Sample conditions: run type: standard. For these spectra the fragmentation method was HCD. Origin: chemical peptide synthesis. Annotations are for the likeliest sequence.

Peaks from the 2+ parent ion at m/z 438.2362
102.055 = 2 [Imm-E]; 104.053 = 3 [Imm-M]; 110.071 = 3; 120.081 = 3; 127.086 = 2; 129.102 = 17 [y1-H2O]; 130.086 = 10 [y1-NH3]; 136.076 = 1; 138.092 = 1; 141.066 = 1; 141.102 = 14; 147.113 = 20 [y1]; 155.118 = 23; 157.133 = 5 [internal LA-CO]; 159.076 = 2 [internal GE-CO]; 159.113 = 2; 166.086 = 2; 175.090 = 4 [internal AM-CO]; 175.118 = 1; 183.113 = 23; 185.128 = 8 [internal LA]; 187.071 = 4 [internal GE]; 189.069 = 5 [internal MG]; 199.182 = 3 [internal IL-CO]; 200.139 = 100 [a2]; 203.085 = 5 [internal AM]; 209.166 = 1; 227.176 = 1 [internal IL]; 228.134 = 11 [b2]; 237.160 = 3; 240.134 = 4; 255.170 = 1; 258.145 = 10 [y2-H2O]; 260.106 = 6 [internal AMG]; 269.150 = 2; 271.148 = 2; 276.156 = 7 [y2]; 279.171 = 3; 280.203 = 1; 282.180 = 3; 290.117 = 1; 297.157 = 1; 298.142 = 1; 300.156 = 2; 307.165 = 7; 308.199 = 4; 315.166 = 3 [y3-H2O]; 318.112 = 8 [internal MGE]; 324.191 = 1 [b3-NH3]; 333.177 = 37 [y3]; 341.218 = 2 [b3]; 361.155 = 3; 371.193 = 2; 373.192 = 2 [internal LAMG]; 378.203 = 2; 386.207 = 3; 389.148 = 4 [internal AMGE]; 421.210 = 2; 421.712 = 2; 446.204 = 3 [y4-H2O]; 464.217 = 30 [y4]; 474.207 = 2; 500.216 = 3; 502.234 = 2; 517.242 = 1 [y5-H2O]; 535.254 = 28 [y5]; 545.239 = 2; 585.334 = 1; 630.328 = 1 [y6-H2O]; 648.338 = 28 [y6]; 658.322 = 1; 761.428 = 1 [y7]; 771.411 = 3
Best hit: NILAMGEK, 0.99
Mods: none; Molecular formula: C37H66N10O12S; Mass error: -0.4 ppm; Share of listed intensity explained: 73%; Cleavages seen: 7 of 7